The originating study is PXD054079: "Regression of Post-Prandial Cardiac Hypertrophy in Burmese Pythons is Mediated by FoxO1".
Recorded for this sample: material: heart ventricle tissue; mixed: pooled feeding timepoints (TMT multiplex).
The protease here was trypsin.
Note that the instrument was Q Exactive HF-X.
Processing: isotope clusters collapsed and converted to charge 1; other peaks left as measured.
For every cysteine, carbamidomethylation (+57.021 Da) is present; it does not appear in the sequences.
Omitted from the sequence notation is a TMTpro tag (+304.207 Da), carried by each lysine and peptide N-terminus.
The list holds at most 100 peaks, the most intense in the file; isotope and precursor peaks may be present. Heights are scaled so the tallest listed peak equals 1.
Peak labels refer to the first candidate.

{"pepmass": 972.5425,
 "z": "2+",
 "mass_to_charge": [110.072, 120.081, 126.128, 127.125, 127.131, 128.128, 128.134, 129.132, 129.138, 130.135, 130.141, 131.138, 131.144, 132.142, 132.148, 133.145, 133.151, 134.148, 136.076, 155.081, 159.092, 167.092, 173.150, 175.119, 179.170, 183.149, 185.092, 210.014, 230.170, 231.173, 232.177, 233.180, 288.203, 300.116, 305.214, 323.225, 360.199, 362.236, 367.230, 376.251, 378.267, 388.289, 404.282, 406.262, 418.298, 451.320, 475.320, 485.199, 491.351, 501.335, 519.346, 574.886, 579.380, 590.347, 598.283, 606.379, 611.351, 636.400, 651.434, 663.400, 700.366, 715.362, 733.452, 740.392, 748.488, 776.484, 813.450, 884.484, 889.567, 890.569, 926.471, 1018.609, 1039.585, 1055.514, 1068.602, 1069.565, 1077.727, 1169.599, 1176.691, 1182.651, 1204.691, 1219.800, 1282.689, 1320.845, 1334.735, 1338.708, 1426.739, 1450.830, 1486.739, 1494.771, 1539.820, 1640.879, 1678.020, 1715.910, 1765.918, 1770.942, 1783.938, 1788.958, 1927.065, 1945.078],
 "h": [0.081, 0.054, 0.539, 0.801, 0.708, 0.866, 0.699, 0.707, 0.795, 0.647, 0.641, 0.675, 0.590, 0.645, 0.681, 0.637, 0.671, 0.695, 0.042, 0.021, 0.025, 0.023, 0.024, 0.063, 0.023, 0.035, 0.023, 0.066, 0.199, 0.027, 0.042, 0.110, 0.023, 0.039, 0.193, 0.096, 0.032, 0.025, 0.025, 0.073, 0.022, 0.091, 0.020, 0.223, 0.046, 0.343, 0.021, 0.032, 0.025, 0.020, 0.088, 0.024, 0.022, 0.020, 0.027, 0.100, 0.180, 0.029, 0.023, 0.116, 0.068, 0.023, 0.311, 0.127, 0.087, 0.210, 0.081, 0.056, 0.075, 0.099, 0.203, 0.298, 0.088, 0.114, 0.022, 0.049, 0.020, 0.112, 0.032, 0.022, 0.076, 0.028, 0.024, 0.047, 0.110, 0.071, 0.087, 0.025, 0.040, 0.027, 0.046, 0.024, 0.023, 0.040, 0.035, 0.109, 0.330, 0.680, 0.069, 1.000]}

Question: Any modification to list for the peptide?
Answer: Negative.

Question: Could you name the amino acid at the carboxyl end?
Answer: Lysine, K.

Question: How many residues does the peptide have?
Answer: Peptide length = 11 residues.

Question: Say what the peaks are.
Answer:
451.320 y1
611.351 y2
740.392 y3
926.471 y4
1055.514 y5
1338.708 y8
406.262 b1
519.346 b2
606.379 b3
663.400 b4
776.484 b5
889.567 b6
1018.609 b7
1204.691 b8
501.335 b2-18
378.267 a1
491.351 a2
748.488 a5
1176.691 a8
159.092 W immonium
305.214 tag ion
126.128 reporter ion
127.125 reporter ion
127.131 reporter ion
128.128 reporter ion
128.134 reporter ion
129.132 reporter ion
129.138 reporter ion
130.135 reporter ion
130.141 reporter ion
131.138 reporter ion
131.144 reporter ion
132.142 reporter ion
132.148 reporter ion
133.145 reporter ion
133.151 reporter ion
134.148 reporter ion

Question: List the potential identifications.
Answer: {"TLSGLLEWECK": "confident"}

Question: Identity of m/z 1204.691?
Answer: The annotation at m/z 1204.691 is b8, which stands for the first 8 residues (TLSGLLEW), charge 1+.

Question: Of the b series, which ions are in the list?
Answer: b1, b2, b3, b4, b5, b6, b7 and b8.

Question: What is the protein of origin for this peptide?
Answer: LOW QUALITY PROTEIN: heterogeneous nuclear ribonucleoprotein L-like (HNRNPLL, A0A9F2QZK9), residues 495 to 505.